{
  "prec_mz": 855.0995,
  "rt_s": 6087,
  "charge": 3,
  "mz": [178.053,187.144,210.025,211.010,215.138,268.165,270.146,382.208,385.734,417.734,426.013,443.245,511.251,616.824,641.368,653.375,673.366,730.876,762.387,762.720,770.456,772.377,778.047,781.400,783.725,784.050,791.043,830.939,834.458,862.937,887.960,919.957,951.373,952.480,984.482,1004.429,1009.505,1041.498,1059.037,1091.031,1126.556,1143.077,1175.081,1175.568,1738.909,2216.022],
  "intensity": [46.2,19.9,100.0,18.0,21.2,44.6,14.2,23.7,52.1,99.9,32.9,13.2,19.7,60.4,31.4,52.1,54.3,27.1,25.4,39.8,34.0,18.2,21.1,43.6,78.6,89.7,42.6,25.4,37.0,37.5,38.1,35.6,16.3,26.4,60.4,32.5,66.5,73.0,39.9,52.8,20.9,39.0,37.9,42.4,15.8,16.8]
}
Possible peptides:
  LTPAVNENYTDIPVSN[+0.9840]M[+15.9949]RATIAR | 98%
Elemental formula: C109H179N31O38S
Calculated monoisotopic mass: 2562.2748 Da
Cleavages seen: 12 of 22
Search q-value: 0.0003
Order not fixed by the main ion series: L1-T2, P13-N16, M17-R23
Ions assigned: a2 187.14, b2 215.14, PAV internal 268.17, TPA internal 270.15, PAVN internal 382.21, y7-CH4SO 2+ 385.73, y7 2+ 417.73, PAVNE internal 511.25, y11 2+ 616.82, y12-CH4SO 2+ 641.37, y12 2+ 673.37, y13 2+ 730.88, y14 2+ 781.40, y21 3+ 783.73, y15-CH4SO 2+ 830.94, y7 834.46, y15 2+ 862.94, y16-CH4SO 2+ 887.96, y16 2+ 919.96, y17-CH4SO 2+ 952.48, y17 2+ 984.48, y18-CH4SO 2+ 1009.51, y18 2+ 1041.50, y19-CH4SO 2+ 1059.04, y19 2+ 1091.03, y20 2+ 1126.56, y21-CH4SO 2+ 1143.08, y21 2+ 1175.08

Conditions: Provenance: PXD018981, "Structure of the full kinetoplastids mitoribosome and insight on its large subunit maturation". Organisms in this study: Leishmania tarentolae and Trypanosoma cruzi cruzi. Protein digestion was performed with trypsin. The spectra were recorded on Q Exactive.